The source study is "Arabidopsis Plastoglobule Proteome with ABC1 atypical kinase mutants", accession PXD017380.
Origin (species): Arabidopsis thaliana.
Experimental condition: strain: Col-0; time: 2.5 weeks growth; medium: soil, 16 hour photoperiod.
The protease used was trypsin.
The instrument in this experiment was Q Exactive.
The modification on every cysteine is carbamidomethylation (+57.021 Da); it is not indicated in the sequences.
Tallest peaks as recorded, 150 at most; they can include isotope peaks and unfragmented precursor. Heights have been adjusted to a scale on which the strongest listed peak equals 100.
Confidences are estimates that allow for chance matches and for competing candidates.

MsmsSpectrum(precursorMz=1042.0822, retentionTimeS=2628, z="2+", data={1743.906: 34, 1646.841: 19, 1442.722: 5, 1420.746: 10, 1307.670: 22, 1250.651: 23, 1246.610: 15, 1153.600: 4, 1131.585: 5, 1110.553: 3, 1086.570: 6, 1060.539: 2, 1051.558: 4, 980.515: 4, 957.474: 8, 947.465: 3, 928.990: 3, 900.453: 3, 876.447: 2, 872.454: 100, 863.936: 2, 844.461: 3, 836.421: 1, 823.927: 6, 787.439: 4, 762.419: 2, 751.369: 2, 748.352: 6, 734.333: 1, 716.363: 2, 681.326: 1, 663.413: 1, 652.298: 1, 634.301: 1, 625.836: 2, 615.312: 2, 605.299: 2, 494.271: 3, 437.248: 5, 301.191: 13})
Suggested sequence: IIIPPELGPPVGPSTFFSSK
Certainty: 99%
Modifications: none | Molecular formula: C100H155N21O27 | Monoisotopic mass: 2082.1401 Da | Matched intensity: 72% | Bond coverage: 11 of 19 | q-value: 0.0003 | Neutral mass: 2082.150 Da | Order taken from the database: P5-E6, P10-V11, P13-S14, F16-K20
Peak assignments:
mz,ion
615.312,y5
625.836,y12++
663.413,b6
716.363,y6
823.927,y16++
863.936,y17-NH3++
872.454,y17++
900.453,y8
928.990,y18++
957.474,y9
1153.600,y11
1250.651,y12
1307.670,y13
1420.746,y14
1646.841,y16
1743.906,y17